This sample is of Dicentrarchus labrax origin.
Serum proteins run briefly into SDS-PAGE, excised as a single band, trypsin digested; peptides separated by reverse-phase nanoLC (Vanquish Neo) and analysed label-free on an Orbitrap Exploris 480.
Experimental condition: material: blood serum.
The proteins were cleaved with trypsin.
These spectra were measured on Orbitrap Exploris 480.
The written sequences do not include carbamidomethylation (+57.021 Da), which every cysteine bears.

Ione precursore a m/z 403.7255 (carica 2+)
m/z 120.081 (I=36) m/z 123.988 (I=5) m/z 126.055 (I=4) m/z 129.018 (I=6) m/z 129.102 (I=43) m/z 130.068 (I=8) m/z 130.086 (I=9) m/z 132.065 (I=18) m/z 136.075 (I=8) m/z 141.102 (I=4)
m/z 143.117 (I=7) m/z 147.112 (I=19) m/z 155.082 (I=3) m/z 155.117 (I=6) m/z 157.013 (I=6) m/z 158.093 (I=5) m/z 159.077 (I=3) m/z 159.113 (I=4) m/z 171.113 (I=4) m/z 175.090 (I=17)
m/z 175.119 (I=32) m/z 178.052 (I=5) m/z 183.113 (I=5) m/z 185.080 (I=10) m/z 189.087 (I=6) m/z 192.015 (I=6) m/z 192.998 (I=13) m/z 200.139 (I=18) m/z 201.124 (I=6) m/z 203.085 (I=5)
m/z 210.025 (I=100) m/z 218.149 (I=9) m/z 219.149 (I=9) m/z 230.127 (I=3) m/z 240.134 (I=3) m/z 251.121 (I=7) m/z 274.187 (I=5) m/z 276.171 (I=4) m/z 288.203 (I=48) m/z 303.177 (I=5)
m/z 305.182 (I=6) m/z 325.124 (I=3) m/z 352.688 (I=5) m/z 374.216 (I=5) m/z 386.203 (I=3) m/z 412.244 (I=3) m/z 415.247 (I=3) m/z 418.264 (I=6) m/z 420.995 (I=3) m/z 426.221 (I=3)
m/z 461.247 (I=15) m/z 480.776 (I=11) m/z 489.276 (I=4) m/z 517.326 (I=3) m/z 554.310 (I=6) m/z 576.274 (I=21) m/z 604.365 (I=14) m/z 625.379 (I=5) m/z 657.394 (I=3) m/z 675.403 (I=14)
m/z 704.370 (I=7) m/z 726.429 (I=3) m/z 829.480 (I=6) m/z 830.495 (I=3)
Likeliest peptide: MASVLSAK
P(correct): 99%
Mass error: -0.4 ppm
Cleavages seen: 6 of 7
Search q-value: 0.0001
Protein match: Vitellogenin domain-containing protein (pum2, A0A8C4GTF6)
Order not fixed by the main ion series: S3-V4
Peak identities: y1 147.112, y2 218.149, y3 305.182, y4 418.264, y6 604.365, y7 675.403, b2 203.085, y1-18 129.102, y1-17 130.086, y2-18 200.139, y2-17 201.124, y7-18 657.394, a2 175.090
Likely also present: NLMFKDSAQR (3+), giving y1 175.119, y2 303.177, y3 374.216, y4 461.247, y5 576.274, y6 704.370